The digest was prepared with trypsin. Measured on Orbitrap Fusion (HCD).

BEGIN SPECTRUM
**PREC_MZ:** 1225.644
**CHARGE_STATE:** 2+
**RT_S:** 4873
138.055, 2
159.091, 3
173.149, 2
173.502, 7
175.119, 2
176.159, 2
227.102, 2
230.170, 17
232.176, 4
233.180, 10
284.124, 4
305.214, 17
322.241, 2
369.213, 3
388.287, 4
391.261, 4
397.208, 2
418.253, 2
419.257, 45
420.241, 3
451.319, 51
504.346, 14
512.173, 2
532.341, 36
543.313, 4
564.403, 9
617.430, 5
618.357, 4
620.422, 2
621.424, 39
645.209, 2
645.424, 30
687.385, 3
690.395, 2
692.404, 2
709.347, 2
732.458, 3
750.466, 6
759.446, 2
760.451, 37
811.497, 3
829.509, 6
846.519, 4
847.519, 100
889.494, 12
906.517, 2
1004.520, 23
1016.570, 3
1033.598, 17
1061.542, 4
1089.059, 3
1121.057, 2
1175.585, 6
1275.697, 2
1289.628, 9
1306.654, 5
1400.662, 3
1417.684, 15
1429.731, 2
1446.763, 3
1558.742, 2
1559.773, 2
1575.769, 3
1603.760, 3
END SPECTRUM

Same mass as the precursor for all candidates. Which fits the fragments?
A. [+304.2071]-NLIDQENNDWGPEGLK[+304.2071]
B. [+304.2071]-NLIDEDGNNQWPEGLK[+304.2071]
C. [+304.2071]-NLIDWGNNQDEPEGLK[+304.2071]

B, peptide [+304.2071]-NLIDEDGNNQWPEGLK[+304.2071]. Matched b and y ion counts: 10 for A, 19 for B and 10 for C.

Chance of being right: 0.99
What each peak is:
* 159.091 = immonium W
* 227.102 = internal-PE
* 284.124 = internal-PEG
* 305.214 = whole tag
* 391.261 = a1
* 397.208 = internal-PEGL
* 419.257 = b1
* 451.319 = y1
* 504.346 = a2
* 532.341 = b2
* 564.403 = y2
* 617.430 = a3
* 621.424 = y3
* 645.424 = b3
* 732.458 = y4-H2O
* 750.466 = y4
* 760.451 = b4
* 829.509 = y5-H2O
* 847.519 = y5
* 889.494 = b5
* 1004.520 = b6
* 1016.570 = y6-NH3
* 1033.598 = y6
* 1061.542 = b7
* 1175.585 = b8
* 1275.697 = y8
* 1289.628 = b9
* 1400.662 = b10-NH3
* 1417.684 = b10
* 1429.731 = y10-NH3
* 1446.763 = y10
* 1575.769 = a11
* 1603.760 = b11